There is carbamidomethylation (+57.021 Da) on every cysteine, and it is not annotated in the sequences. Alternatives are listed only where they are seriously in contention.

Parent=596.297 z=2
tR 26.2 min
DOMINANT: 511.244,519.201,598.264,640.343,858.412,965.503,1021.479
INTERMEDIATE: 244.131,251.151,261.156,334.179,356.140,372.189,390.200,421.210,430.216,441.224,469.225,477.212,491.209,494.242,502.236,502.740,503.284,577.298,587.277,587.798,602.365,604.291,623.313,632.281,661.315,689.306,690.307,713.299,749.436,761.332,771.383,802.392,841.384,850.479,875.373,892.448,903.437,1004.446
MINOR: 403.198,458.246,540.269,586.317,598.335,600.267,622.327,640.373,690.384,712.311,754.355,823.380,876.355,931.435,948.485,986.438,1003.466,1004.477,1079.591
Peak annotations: 261.156 -> y2; 390.200 -> y3; 503.284 -> y4; 640.343 -> y5; 771.383 -> y6; 858.412 -> y7; 1021.479 -> y8; 511.244 -> y8^2; 334.179 -> b3; 421.210 -> b4; 689.306 -> b6; 802.392 -> b7; 931.435 -> b8; 244.131 -> y2-NH3; 372.189 -> y3-H2O; 622.327 -> y5-H2O; 623.313 -> y5-NH3; 754.355 -> y6-NH3; 841.384 -> y7-NH3; 1003.466 -> y8-H2O; 1004.446 -> y8-NH3; 502.236 -> y8-H2O^2; 403.198 -> b4-H2O; 661.315 -> a6; 903.437 -> a8; 251.151 -> int. HI; 356.140 -> int. SMH; 469.225 -> int. SMHI; 519.201 -> int. YSMH; 1004.477 -> y8-H2O isotope
Assignment: GLYSMHIENK
Estimated probability: 50%
Also possible: GIYSMHIENK (50%)
I/L variants: identical fragment masses.
Neutral mass: 1190.579 Da

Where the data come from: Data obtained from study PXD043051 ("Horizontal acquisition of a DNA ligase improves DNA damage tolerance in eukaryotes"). Organism: Adineta vaga. Sample details: material: whole animal soluble protein extract. The digest was prepared with trypsin. The data come from timsTOF Pro.